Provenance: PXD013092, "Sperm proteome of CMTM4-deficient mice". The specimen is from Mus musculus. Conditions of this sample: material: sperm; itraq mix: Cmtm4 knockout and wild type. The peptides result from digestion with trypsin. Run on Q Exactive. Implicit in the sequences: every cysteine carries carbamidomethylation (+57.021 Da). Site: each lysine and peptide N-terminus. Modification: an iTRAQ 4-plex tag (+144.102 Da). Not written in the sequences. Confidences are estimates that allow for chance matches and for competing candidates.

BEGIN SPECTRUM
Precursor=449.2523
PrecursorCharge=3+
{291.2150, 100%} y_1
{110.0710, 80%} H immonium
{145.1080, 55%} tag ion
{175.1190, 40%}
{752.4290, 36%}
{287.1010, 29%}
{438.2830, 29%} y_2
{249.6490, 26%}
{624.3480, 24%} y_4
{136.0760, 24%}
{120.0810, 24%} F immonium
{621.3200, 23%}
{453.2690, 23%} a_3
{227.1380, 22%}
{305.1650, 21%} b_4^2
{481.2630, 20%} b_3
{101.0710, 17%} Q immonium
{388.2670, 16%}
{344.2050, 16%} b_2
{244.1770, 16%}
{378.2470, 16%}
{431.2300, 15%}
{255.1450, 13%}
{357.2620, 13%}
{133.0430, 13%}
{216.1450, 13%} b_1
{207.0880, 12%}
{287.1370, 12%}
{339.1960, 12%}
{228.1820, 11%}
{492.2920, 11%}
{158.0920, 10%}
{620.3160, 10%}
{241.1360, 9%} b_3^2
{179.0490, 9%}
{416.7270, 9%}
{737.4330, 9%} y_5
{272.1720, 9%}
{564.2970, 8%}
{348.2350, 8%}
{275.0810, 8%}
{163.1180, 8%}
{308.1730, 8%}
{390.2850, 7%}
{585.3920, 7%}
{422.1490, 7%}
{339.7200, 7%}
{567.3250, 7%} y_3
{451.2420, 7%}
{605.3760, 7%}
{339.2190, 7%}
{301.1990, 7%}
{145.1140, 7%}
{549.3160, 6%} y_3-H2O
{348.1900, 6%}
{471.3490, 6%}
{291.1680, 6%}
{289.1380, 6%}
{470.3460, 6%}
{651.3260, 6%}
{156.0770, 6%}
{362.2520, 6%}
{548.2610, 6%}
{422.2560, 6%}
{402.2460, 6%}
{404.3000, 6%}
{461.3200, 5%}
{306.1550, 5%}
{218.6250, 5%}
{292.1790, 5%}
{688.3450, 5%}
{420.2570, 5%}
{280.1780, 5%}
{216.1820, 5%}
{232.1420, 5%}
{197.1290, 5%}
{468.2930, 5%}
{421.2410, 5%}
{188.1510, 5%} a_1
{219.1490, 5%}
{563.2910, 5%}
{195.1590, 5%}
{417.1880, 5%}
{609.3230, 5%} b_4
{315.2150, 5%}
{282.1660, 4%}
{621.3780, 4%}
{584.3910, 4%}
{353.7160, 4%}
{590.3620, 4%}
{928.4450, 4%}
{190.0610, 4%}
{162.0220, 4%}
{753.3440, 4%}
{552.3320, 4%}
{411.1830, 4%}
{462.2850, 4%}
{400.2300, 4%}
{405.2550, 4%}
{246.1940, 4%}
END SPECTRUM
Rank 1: AQHQLGEFK
Estimated confidence: confident, 99%
Mods: only the fixed ones; Formula: C55[13C]6H96N16[15N]2O16; Calculated monoisotopic mass: 1344.7394 Da; Matched intensity: 39%; Cleavages seen: 8 of 8; Precursor neutral mass: 1344.735 Da; Residues the ladder does not order: none